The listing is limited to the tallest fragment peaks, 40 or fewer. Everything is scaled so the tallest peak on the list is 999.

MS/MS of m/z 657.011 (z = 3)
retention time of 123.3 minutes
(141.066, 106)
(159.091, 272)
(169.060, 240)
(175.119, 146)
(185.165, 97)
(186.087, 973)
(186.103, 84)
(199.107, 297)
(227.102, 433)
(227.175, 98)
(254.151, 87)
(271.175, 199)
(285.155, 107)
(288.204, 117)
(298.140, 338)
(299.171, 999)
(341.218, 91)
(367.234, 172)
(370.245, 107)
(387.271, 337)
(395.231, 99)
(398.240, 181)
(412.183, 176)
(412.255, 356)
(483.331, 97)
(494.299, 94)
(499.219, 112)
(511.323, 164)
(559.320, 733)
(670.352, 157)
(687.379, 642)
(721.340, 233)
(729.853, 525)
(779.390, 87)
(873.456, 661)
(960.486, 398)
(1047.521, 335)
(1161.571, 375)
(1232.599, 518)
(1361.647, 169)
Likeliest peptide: ANILVPEANSSWQGDVIR
Confidence: very strong, 99%
Calculated monoisotopic mass: 1968.0065 Da
Explained intensity: 92%
Stretches of unproven order: A1-N2, G14-D15
Peak identities: y1+ +R 175.119 | y2+ +I 288.204 | y3+ +V 387.271 | y5+ +GD 559.320 | y6+ +Q 687.379 | y7+ +W 873.456 | y8+ +S 960.486 | y9+ +S 1047.521 | y10+ +N 1161.571 | y11+ +A 1232.599 | y12+ +E 1361.647 | y13++ +P 729.853 | y14++ +V 779.390 | b2+ +AN 186.087 | b3+ +I 299.171 | b4+ +L 412.255 | b5+ +V 511.323 | y3-NH3+ 370.245 | y6-NH3+ 670.352 | y13-NH3++ 721.340 | b2-NH3+ 169.060 | b4-NH3+ 395.231 | b5-NH3+ 494.299 | a3+ 271.175 | a5+ 483.331 | int(PE-CO) 199.107 | int(PE) 227.102 | int(IL) 227.175 | int(PEA) 298.140 | int(NIL) 341.218 | int(PEAN) 412.183 | immonium W 159.091

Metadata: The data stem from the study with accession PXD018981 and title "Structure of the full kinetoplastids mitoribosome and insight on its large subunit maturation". Organisms in this study: Leishmania tarentolae and Trypanosoma cruzi cruzi. Peptides were generated by digestion with trypsin. Measurements were performed with Q Exactive as the instrument.